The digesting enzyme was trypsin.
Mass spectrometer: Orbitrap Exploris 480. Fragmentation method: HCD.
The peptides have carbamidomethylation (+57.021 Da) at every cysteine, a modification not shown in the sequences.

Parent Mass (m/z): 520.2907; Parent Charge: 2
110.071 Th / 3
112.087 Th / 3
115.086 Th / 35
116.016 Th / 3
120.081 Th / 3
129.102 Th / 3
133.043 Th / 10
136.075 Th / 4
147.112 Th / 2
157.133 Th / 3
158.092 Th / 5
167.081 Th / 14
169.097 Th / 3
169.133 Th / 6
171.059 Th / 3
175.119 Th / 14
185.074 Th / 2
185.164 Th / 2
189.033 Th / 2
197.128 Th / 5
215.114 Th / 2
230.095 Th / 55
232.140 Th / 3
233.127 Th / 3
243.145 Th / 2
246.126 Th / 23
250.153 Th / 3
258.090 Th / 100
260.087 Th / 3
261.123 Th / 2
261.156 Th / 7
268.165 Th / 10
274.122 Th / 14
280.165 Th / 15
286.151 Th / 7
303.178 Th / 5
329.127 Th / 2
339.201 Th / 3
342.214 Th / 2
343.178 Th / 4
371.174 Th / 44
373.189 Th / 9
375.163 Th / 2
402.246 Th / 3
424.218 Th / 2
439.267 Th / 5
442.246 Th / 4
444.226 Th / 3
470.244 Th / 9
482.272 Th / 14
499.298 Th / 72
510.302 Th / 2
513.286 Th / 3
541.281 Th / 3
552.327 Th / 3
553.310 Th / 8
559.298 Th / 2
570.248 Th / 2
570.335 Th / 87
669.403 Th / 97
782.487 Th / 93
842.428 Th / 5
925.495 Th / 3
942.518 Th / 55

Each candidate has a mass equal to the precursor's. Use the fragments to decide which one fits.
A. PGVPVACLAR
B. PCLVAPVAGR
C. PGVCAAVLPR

PCLVAPVAGR, listed as B. b and y ions matched to peaks: 2 for A, 14 for B and 2 for C.

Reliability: high
Fragment annotation: imm. R-NH3 (112.087); imm. C(cam) (133.043); y1-NH3 (158.092); int(AP) (169.097); int(PV-CO) (169.133); y1 (175.119); int(PV) (197.128); y2-NH3 (215.114); a2 (230.095); y2 (232.140); int(CL-CO) (246.126); y5 2+ (250.153); b2 (258.090); int(VAP) (268.165); int(CL) (274.122); y3-NH3 (286.151); y3 (303.178); int(APVA) (339.201); a3 (343.178); b3 (371.174); int(CLV) (373.189); y4 (402.246); a4 (442.246); int(CLVA) (444.226); b4 (470.244); y5-NH3 (482.272); y5 (499.298); a5 (513.286); b5 (541.281); y6-NH3 (553.310); y6 (570.335); y7 (669.403); y8 (782.487); y9-NH3 (925.495); y9 (942.518)